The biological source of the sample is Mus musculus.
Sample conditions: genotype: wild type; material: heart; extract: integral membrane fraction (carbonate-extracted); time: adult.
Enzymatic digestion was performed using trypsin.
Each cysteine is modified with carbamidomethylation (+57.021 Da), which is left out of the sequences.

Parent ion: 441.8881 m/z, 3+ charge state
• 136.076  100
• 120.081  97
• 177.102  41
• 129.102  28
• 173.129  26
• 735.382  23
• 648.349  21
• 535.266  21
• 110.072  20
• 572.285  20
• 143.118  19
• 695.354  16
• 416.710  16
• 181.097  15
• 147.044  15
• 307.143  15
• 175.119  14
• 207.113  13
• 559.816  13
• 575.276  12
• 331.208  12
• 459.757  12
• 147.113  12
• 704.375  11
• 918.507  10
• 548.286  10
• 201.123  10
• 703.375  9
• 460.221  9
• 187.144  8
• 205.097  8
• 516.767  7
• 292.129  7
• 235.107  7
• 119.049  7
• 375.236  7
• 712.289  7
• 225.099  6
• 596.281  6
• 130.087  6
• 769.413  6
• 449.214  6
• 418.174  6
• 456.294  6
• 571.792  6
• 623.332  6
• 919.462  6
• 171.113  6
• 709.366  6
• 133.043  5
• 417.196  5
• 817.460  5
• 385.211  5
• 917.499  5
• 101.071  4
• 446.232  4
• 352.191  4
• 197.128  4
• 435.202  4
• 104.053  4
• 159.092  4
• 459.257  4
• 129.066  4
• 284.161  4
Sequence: YQLSHFLQCK, 0.99
Molecular formula: C60H90N16O16S; Monoisotopic mass: 1322.6441 Da; Mass error: -1.3 ppm; Matched intensity: 50%; Cleavages seen: 7 of 9; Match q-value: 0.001; From protein: Sarcoplasmic/endoplasmic reticulum calcium ATPase 2 (Atp2a2, O55143); Protein positions: 867-876; Specificity: one end was not made by the enzyme; Stretches of unproven order: Y1-Q2, L3-S4
Annotated peaks:
• 136.076  100 "Y immonium"
• 120.081  97 "F immonium"
• 177.102  41 "unknown"
• 129.102  28 "y1-H2O"
• 173.129  26 "internal-LS-CO"
• 735.382  23 "unknown"
• 648.349  21 "unknown"
• 535.266  21 "unknown"
• 110.072  20 "H immonium"
• 572.285  20 "y9-NH3++"
• 143.118  19 "unknown"
• 695.354  16 "y5"
• 416.710  16 "y6++"
• 181.097  15 "unknown"
• 147.044  15 "unknown"
• 307.143  15 "y2"
• 175.119  14 "unknown"
• 207.113  13 "unknown"
• 559.816  13 "unknown"
• 575.276  12 "unknown"
• 331.208  12 "unknown"
• 459.757  12 "unknown"
• 147.113  12 "y1"
• 704.375  11 "unknown"
• 918.507  10 "unknown"
• 548.286  10 "y4"
• 201.123  10 "internal-LS"
• 703.375  9 "unknown"
• 460.221  9 "unknown"
• 187.144  8 "unknown"
• 205.097  8 "unknown"
• 516.767  7 "y8++"
• 292.129  7 "b2"
• 235.107  7 "unknown"
• 119.049  7 "unknown"
• 375.236  7 "unknown"
• 712.289  7 "unknown"
• 225.099  6 "internal-SH"
• 596.281  6 "unknown"
• 130.087  6 "y1-NH3"
• 769.413  6 "unknown"
• 449.214  6 "unknown"
• 418.174  6 "y3-NH3"
• 456.294  6 "unknown"
• 571.792  6 "y9-H2O++"
• 623.332  6 "unknown"
• 919.462  6 "unknown"
• 171.113  6 "unknown"
• 709.366  6 "unknown"
• 133.043  5 "C(cam) immonium"
• 417.196  5 "unknown"
• 817.460  5 "unknown"
• 385.211  5 "unknown"
• 917.499  5 "unknown"
• 101.071  4 "Q immonium"
• 446.232  4 "unknown"
• 352.191  4 "unknown"
• 197.128  4 "unknown"
• 435.202  4 "y3"
• 104.053  4 "unknown"
• 159.092  4 "unknown"
• 459.257  4 "unknown"
• 129.066  4 "unknown"
• 284.161  4 "unknown"